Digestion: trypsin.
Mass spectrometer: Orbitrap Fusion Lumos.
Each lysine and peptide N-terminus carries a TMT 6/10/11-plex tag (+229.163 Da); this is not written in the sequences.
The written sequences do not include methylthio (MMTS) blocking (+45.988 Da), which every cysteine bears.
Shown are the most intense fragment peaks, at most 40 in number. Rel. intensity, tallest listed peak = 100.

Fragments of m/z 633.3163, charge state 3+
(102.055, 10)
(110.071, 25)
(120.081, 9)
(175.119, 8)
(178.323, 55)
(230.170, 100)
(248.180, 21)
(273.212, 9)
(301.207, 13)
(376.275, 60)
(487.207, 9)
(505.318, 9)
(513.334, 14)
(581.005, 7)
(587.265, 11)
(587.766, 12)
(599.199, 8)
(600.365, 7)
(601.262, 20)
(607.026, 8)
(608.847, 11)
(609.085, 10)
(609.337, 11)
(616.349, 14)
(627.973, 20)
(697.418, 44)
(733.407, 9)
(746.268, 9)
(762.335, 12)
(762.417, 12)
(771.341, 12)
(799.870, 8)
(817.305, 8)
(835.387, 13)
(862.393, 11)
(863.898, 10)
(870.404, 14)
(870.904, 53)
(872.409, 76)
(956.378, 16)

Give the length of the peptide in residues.
The peptide is 12 residues long.

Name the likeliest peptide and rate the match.
* ACCFARVEPSHK (confidence 99%)

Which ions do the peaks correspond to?
102.055 imm E | 110.071 imm H | 120.081 imm F | 230.170 cleaved tag | 273.212 a1 | 301.207 b1 | 376.275 y1 | 487.207 b6²⁺ | 513.334 y2 | 599.199 b3 | 600.365 y3 | 601.262 b8²⁺ | 697.418 y4 | 746.268 b4 | 817.305 b5 | 956.378 b6-NH3

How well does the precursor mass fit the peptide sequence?
From the calculated m/z, 633.3152, an error of +1.8 ppm follows.

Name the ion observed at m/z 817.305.
m/z 817.305, ion b5, the first 5 residues (ACCFA), charge 1+.